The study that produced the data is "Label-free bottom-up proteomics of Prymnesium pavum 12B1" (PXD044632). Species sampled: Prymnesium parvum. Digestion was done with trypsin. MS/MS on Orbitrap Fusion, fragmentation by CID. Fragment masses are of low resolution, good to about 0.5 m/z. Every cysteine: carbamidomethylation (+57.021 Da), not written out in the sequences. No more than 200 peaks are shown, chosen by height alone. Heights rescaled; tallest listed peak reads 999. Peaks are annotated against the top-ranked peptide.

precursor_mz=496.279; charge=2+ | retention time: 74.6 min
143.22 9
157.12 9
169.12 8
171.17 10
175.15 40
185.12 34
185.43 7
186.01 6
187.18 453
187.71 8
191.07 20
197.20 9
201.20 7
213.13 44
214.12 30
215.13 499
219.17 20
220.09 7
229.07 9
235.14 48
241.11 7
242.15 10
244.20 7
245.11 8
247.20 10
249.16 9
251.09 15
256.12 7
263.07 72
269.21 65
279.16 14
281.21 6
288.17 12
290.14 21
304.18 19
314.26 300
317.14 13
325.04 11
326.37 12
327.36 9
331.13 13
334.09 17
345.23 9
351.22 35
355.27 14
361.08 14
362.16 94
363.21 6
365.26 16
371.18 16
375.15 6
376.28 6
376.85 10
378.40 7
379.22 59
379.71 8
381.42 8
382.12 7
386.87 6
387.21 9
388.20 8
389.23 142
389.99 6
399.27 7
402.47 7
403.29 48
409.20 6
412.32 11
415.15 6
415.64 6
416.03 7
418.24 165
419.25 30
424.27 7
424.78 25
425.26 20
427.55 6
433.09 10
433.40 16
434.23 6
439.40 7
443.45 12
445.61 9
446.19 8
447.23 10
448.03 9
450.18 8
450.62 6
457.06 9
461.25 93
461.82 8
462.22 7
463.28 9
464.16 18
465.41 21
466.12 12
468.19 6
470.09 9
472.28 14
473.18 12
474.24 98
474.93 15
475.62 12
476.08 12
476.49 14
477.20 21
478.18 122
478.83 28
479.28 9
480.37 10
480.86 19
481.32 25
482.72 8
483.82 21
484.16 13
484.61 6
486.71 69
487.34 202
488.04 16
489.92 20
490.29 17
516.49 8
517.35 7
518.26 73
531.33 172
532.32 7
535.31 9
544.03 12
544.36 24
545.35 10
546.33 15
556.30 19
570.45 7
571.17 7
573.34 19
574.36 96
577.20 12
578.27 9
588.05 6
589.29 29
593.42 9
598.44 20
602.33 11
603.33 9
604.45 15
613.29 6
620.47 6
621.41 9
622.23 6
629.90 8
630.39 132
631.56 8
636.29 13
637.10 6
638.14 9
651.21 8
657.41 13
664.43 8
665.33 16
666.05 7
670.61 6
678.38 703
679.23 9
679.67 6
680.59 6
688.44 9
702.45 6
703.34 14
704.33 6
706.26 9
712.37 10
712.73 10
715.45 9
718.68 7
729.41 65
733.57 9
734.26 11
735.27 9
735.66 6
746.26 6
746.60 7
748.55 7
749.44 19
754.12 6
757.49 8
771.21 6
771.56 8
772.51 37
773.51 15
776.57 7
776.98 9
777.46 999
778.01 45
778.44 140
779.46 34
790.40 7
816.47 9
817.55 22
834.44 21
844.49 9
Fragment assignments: 175.15 y1 | 418.24 y3 | 531.33 y4 | 678.38 y5 | 777.46 y6 | 389.23 y6 2+ | 215.13 b2 | 314.26 b3 | 461.25 b4 | 574.36 b5 | 817.55 b7 | 187.18 a2 | 487.34 prec-H2O 2+ | 419.25 y3 13C | 532.32 y4 13C | 679.23 y5 13C
Candidate sequences: {"TLVFLNER": "99%"}
Modified residues: none | Molecular formula: C45H74N12O13 | Bonds covered: 5 of 7 | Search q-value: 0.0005 | Neutral mass: 990.543 Da | Order taken from the database: T1-L2, N6-E7